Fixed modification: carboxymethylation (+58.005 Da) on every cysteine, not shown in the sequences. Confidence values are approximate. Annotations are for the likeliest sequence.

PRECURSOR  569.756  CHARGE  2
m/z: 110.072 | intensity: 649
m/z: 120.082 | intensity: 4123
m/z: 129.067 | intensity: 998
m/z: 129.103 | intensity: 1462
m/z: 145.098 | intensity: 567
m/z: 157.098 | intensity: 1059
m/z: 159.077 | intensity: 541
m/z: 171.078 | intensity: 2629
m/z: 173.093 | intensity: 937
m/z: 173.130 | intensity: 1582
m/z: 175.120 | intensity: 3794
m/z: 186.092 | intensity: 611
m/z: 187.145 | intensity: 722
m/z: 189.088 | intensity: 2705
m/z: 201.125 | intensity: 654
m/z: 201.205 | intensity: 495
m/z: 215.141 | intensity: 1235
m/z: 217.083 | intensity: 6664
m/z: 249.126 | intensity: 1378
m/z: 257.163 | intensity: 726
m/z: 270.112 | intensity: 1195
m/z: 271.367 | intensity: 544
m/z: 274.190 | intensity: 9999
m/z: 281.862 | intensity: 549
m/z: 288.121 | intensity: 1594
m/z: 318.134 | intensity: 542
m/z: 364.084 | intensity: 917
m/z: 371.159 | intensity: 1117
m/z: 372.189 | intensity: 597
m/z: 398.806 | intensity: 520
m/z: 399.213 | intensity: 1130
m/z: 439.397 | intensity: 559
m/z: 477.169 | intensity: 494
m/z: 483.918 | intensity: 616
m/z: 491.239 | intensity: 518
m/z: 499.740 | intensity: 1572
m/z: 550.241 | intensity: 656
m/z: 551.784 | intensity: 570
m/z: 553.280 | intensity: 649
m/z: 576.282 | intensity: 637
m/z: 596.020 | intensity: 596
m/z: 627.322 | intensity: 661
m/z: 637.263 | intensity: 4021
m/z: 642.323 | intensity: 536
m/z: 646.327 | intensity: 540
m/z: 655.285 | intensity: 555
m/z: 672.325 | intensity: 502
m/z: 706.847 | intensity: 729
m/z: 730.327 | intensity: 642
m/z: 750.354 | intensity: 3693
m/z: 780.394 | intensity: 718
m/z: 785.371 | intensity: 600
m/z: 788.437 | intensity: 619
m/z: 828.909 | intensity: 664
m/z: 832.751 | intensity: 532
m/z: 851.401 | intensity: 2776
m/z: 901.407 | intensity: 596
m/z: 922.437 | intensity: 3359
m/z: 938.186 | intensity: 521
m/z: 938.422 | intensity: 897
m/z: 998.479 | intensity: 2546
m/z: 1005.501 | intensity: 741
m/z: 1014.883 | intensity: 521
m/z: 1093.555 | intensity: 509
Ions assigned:
y1+: 175.120
y2+: 274.190
y5+: 637.263
y6+: 750.354
y7+: 851.401
y8+: 922.437
b2+: 217.083
b3+: 288.121
y2-NH3+: 257.163
y3-NH3+: 372.189
b3-H2O+: 270.112
b4-H2O+: 371.159
a2+: 189.088
int(AT-CO): 145.098
int(AT): 173.093
int(LS-CO): 173.130
int(TL-CO): 187.145
int(LS): 201.125
int(TL): 215.141
int(SCD): 364.084
int(LSCD): 477.169
Matches:
* TDATLSCDVR | 0.99
Elemental formula: C44H75N13O20S
Bond coverage: 6 of 9
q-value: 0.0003
Taxon: Homo sapiens
Measured neutral mass: 1137.497 Da
Stretches of unproven order: T1-D2, S6-D8

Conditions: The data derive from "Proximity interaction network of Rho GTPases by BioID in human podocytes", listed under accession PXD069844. The sample derives from Homo sapiens. Experimental condition: material: immortalized podocytes, streptavidin pulldown; treatment: BioID bait Cdc42; genotype: nucleotide-free mutant. Protease used: trypsin. Recorded on Orbitrap Fusion.